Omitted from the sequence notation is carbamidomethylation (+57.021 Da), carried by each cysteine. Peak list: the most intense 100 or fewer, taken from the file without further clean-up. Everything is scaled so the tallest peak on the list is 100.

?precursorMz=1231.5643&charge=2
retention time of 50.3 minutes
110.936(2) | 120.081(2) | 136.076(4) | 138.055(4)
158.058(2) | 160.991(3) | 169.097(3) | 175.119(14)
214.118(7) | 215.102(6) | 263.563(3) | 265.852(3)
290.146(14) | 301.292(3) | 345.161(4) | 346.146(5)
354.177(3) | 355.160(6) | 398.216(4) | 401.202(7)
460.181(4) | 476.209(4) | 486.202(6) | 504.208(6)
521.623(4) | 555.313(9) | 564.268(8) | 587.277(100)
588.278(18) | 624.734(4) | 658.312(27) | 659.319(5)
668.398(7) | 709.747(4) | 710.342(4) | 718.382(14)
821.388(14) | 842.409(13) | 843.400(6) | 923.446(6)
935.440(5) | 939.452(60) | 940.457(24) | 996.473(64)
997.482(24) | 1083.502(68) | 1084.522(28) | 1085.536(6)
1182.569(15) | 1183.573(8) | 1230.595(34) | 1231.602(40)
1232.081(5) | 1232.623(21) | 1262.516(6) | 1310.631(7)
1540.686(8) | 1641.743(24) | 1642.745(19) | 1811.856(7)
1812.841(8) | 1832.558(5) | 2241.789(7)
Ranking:
1) N(deam)VMSAFGLTDDQVSGPPSAPAEDR [very high]
Calculated monoisotopic mass: 2461.1067 Da
Source protein: Protein TFG (TFG, Q92734)
Species: Homo sapiens
Measured neutral mass: 2461.114 Da
Explained peaks: y5 at 587.277, y11 at 1083.502, y10 at 996.473, y9 at 939.452, y6 at 658.312, y9 iso1 at 940.457, y16 at 1641.743, y10 iso1 at 997.482, y16 iso1 at 1642.745, y5 iso1 at 588.278, y12 at 1182.569, y1 at 175.119, b8 at 821.388, y2 at 290.146, y8 at 842.409, y12 iso1 at 1183.573, y15 at 1540.686, y13 at 1310.631, y18 at 1811.856, b2 at 215.102, b12-H2O at 1262.516, b5 at 504.208, b5-H2O at 486.202, y6 iso1 at 659.319, b3 at 346.146, internal AP at 169.097, immonium F at 120.081

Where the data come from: Sample from Homo sapiens. Protease used: trypsin. Acquired with HCD fragmentation.